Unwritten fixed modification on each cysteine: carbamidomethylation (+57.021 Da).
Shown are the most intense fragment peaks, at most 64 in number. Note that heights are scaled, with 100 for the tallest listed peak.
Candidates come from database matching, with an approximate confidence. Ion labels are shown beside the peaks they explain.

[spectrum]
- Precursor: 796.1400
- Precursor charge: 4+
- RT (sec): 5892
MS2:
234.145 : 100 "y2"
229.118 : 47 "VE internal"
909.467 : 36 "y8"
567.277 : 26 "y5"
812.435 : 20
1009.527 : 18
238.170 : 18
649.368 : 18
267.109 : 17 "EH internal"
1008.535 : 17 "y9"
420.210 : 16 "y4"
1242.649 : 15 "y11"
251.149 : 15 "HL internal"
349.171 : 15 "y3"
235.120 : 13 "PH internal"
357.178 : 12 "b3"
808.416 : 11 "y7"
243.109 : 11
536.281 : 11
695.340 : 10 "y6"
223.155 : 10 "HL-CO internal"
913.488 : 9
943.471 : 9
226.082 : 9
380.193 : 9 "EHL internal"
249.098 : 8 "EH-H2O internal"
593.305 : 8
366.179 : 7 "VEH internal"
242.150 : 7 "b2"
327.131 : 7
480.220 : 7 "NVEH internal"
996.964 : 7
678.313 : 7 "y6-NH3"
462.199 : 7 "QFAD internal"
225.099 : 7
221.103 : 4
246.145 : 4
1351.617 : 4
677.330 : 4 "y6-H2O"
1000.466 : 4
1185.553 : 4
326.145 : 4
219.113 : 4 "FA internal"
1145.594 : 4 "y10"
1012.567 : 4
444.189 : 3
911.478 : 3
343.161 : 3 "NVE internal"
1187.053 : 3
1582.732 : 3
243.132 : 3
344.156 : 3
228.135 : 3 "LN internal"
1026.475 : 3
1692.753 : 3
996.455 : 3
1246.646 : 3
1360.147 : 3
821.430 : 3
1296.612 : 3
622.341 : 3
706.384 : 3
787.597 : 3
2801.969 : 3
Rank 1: IQN[Deamidated]TQCLLNVEHLSAGCPHVTLQFADSK, medium; alternatively IQ[Deamidated]NTQCLLNVEHLSAGCPHVTLQFADSK, very low
The peaks do not settle the modification site.
Measured neutral mass: 3180.531 Da

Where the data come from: Species: Homo sapiens. Sample details: material: cultured cells; fraction: HILIC fraction 11. Method used for fragmentation: HCD.